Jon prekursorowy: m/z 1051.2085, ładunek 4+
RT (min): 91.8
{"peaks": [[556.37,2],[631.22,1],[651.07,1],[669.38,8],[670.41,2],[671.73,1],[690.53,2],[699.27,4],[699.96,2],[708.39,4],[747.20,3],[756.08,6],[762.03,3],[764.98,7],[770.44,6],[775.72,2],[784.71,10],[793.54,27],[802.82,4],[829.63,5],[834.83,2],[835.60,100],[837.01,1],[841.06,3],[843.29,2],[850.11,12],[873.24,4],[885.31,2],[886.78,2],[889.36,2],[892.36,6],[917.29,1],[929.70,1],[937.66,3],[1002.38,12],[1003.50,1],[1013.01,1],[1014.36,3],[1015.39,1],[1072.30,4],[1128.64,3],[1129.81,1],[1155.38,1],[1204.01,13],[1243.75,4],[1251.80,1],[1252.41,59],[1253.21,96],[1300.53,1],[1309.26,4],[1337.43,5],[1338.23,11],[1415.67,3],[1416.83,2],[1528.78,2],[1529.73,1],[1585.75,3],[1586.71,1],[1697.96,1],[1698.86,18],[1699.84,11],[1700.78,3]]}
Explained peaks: y12^2 (762.03), y15^2 +TSY (937.66), y20^2 (1204.01), y21^2 +P (1252.41), y21^3 (835.60), y22^2 +L (1309.26), y22^3 (873.24), y23^2 +G (1337.43), y23^3 (892.36), b4 (556.37), b5 +L (669.38), b6 +T (770.44), b7 +D (885.31), b9 +EN (1128.64), b12 +GDD (1415.67), b13 +L (1528.78), b14 +G (1585.75), b14^2 (793.54), b15 +L (1698.86), b15^2 (850.11), b5 iso1 (670.41), b9 iso1 (1129.81), b12 iso1 (1416.83), b13 iso1 (1529.73), b14 iso1 (1586.71), b15 iso1 (1699.84)
Sequences that fit:
  (+229.16)-AGPTLTDENGDDLGLPPS(+79.97)PGDTSYYQDQVDDFHEAR	strong
  (+229.16)-AGPTLTDENGDDLGLPPSPGDT(+79.97)SYYQDQVDDFHEAR	very weak
Modified residues: a TMT 6/10/11-plex tag on the N-terminus and phosphorylation on S18
Chemical formula: C174[13C]4H263N45[15N]O70P
Bonds covered: 12 of 35
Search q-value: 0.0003
Order taken from the database: A1-T4, E8-N9, G10-D12, P17-D21, T22-Y24, Y25-R36

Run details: Sample from Homo sapiens. Conditions of this sample: strain: HEK293T; material: cells; extract: phosphopeptide enrichment (Fe-NTA); fraction: 4. Protease: trypsin. The measurements used Orbitrap Fusion Lumos as the mass spectrometer and CID for fragmentation. The fragment scans are low resolution (about ±0.5 m/z).